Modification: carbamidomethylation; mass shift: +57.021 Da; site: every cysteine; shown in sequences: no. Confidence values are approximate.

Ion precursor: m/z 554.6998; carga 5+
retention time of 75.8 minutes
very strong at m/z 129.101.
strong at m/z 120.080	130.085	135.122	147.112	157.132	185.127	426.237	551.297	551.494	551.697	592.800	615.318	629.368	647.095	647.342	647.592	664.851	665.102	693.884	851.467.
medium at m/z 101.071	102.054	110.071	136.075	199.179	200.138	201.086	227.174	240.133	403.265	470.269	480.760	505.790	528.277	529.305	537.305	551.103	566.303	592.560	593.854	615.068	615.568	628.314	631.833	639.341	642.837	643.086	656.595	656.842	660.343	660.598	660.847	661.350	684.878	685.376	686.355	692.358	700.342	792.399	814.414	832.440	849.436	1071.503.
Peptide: LAKERQEAEEAKEALLQASRDQKK
Probability: 0.99
Other possibilities: none
Modifications: none
Explained intensity: 48%
Protein match: Moesin (MSN, P26038)
Location: 389-412
Precursor neutral mass: 2768.463 Da
Order not fixed by the main ion series: L1-A2, K3-E9, Q17-D21
Annotation: {"101.071": "immonium Q", "102.054": "immonium E", "129.101": "y(1)-H2O", "130.085": "y(1)-NH3", "147.112": "y(1)", "157.132": "a(2)", "185.127": "b(2)", "403.265": "y(3)", "480.760": "y(8) 2+", "528.277": "b(9) 2+", "529.305": "y(14) 3+", "537.305": "y(9) 2+", "551.103": "parent-H2O 5+", "551.297": "parent-NH3 5+", "551.494": "parent-NH3 5+ 13C", "551.697": "parent-NH3 5+ 13C2", "566.303": "b(15) 3+", "592.800": "b(10) 2+", "593.854": "y(10) 2+", "628.314": "b(11) 2+", "629.368": "y(11) 2+", "684.878": "y(12)-H2O 2+", "685.376": "y(12)-NH3 2+", "692.358": "b(12) 2+", "693.884": "y(12) 2+", "792.399": "b(14) 2+", "832.440": "b(22) 3+"}

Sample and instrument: Species sampled: Homo sapiens. Cleavage enzyme: trypsin. Fragmented by HCD.